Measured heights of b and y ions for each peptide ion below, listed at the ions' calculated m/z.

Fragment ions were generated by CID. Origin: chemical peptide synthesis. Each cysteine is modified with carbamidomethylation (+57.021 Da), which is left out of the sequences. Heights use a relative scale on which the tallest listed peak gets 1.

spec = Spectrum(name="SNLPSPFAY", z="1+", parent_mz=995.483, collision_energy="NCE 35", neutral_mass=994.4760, peaks=[(412.219, 0.010, "b(4)"), (497.239, 0.370, "y(4)"), (499.251, 0.020, "b(5)"), (584.271, 0.020, "y(5)"), (681.324, 1.000, "y(6)"), (743.372, 0.100, "b(7)"), (794.408, 0.200, "y(7)"), (814.409, 0.520, "b(8)")])

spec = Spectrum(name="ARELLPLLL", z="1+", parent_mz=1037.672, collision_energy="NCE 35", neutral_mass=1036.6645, peaks=[(357.188, 0.119, "b(3)"), (455.323, 0.381, "y(4)"), (470.272, 0.214, "b(4)"), (568.407, 0.048, "y(5)"), (583.356, 0.643, "b(5)"), (680.409, 0.048, "b(6)"), (793.493, 0.333, "b(7)"), (906.577, 1.000, "b(8)"), (966.635, 0.048, "y(8)")])

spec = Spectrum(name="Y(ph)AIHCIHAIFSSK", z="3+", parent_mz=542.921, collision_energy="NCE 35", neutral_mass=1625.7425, peaks=[(234.145, 0.050, "y(2)"), (234.626, 0.020, "y(4)^2"), (283.112, 0.010, "b(4)^2"), (315.074, 0.170, "b(2)"), (321.177, 0.060, "y(3)"), (395.216, 0.230, "y(7)^2"), (419.669, 0.020, "b(6)^2"), (428.158, 0.060, "b(3)"), (451.758, 0.080, "y(8)^2"), (468.245, 0.210, "y(4)"), (488.199, 1.000, "b(7)^2"), (523.718, 0.830, "b(8)^2"), (531.774, 0.440, "y(9)^2"), (565.217, 0.180, "b(4)"), (580.260, 0.410, "b(9)^2"), (581.329, 0.340, "y(5)"), (600.303, 0.700, "y(10)^2"), (652.366, 0.690, "y(6)"), (653.794, 0.400, "b(10)^2"), (656.845, 0.370, "y(11)^2"), (692.364, 0.110, "y(12)^2"), (697.310, 0.150, "b(11)^2"), (725.248, 0.090, "b(5)"), (740.826, 0.050, "b(12)^2"), (789.425, 0.140, "y(7)"), (838.332, 0.280, "b(6)"), (902.509, 0.050, "y(8)"), (975.391, 0.040, "b(7)"), (1046.428, 0.040, "b(8)"), (1062.540, 0.050, "y(9)"), (1159.512, 0.040, "b(9)")])

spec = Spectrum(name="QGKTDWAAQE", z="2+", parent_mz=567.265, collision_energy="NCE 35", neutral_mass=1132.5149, peaks=[(276.119, 0.292, "y(2)"), (314.182, 0.021, "b(3)"), (347.156, 0.208, "y(3)"), (415.230, 0.021, "b(4)"), (418.193, 0.188, "y(4)"), (429.709, 0.125, "b(8)^2"), (493.738, 1.000, "b(9)^2"), (503.235, 0.062, "y(9)^2"), (530.257, 0.104, "b(5)"), (604.273, 0.167, "y(5)"), (716.336, 0.188, "b(6)"), (719.299, 0.062, "y(6)"), (787.373, 0.250, "b(7)"), (820.347, 0.062, "y(7)"), (858.410, 0.417, "b(8)"), (986.469, 0.083, "b(9)")])

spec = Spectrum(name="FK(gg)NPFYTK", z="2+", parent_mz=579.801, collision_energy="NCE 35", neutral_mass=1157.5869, peaks=[(248.160, 0.100, "y(2)"), (385.198, 0.010, "y(6)^2"), (390.214, 0.290, "b(2)"), (411.224, 0.140, "y(3)"), (456.224, 0.010, "b(6)^2"), (504.257, 0.360, "b(3)"), (506.748, 0.160, "b(7)^2"), (558.292, 0.050, "y(4)"), (601.309, 0.010, "b(4)"), (655.345, 0.540, "y(5)"), (748.378, 0.070, "b(5)"), (769.388, 1.000, "y(6)"), (911.441, 0.150, "b(6)"), (1011.526, 0.030, "y(7)"), (1012.489, 0.080, "b(7)")])